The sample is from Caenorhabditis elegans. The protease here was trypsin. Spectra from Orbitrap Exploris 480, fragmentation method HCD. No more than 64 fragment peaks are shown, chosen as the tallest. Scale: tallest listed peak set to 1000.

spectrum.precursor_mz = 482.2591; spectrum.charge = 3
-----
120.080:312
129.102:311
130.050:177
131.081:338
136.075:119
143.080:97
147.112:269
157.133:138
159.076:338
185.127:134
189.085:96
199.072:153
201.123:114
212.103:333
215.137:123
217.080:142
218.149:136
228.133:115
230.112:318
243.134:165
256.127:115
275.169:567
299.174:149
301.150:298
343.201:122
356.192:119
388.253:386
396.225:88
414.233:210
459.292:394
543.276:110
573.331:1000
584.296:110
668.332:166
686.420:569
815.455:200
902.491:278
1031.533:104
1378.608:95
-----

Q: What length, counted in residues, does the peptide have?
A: 15 residues in total.

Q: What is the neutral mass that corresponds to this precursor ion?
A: The calculation (m/z − 1.00728) × 3 returns 1443.755 Da.

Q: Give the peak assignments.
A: 147.112 [y1] | 218.149 [y2] | 275.169 [y3] | 388.253 [y4] | 459.292 [y5] | 573.331 [y6] | 686.420 [y7] | 815.455 [y8] | 902.491 [y9] | 1031.533 [y10] | 159.076 [b2] | 230.112 [b3] | 301.150 [b4] | 414.233 [b5] | 543.276 [b6] | 129.102 [y1-18] | 201.123 [y2-17] | 212.103 [b3-18] | 396.225 [b5-18] | 131.081 [a2] | 143.080 [internal AA] | 157.133 [internal AL-28] | 185.127 [internal AL] | 189.085 [internal ES-28] | 199.072 [internal ES-18] | 215.137 [internal LE-28] | 217.080 [internal ES] | 228.133 [internal LN] | 243.134 [internal LE] | 356.192 [internal NAIG]

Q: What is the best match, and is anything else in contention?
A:
#1 ASAALESELNAIGAK: almost certain, 99%

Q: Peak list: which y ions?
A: y1, y2, y3, y4, y5, y6, y7, y8, y9 and y10.

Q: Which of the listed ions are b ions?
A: b2, b3, b4, b5 and b6.